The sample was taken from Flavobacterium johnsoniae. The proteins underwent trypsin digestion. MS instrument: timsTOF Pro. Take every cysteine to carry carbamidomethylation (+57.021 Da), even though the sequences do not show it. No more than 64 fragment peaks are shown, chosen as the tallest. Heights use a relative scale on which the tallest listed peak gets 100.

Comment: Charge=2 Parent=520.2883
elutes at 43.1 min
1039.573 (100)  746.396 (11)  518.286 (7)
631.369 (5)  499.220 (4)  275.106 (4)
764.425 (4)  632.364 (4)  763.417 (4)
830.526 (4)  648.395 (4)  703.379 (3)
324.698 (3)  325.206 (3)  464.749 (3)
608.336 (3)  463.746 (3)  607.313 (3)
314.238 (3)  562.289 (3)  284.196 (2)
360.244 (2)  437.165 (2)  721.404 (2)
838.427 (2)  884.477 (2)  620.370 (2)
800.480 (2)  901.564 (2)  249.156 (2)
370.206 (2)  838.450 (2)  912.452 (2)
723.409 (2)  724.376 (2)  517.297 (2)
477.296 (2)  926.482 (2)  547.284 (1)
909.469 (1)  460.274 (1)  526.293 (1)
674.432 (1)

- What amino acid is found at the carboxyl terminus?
  Arginine, R.

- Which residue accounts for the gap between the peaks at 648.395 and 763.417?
  The residue mass of aspartate (D) is 115.027, which matches the gap of 115.022.

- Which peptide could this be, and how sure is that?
  LYDLGFRR - firm

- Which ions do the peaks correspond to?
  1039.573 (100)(p)  746.396 (11)(y6-17)  518.286 (7)(y4-17)
631.369 (5)(y5-17)  499.220 (4)(?)  275.106 (4)(?)
764.425 (4)(?)  632.364 (4)(?)  763.417 (4)(y6)
830.526 (4)(?)  648.395 (4)(y5)  703.379 (3)(?)
324.698 (3)(y5^2)  325.206 (3)(?)  464.749 (3)(?)
608.336 (3)(?)  463.746 (3)(y7^2)  607.313 (3)(?)
314.238 (3)(?)  562.289 (3)(b5)  284.196 (2)(?)
360.244 (2)(?)  437.165 (2)(?)  721.404 (2)(?)
838.427 (2)(?)  884.477 (2)(?)  620.370 (2)(?)
800.480 (2)(?)  901.564 (2)(?)  249.156 (2)(a2)
370.206 (2)(?)  838.450 (2)(?)  912.452 (2)(?)
723.409 (2)(?)  724.376 (2)(?)  517.297 (2)(y4-18)
477.296 (2)(?)  926.482 (2)(y7)  547.284 (1)(?)
909.469 (1)(y7-17)  460.274 (1)(y3-18)  526.293 (1)(?)
674.432 (1)(?)

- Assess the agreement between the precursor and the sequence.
  The deviation from the calculated m/z of 520.2878 is +0.9 ppm.